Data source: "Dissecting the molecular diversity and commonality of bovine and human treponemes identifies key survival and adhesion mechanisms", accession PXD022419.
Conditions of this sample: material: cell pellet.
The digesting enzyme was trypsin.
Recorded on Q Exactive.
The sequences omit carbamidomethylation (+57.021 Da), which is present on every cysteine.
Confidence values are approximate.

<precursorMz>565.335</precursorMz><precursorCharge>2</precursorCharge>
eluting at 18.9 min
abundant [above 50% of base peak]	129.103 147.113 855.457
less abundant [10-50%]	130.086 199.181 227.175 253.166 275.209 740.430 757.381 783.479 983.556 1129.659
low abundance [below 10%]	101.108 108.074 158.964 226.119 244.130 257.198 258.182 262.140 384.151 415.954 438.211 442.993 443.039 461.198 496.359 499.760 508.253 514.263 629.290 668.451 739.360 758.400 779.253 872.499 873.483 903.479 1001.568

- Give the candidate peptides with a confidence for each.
  LIIREDDKK
P(correct): 99%

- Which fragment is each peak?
  101.108 imm K | 129.103 y1-H2O | 130.086 y1-NH3 | 147.113 y1 | 199.181 a2 | 227.175 b2 | 244.130 y4-H2O++ | 257.198 y2-H2O | 258.182 y2-NH3 | 275.209 y2 | 496.359 b4 | 514.263 IRED internal | 740.430 b6 | 855.457 b7 | 903.479 y7 | 983.556 b8 | 1129.659 prec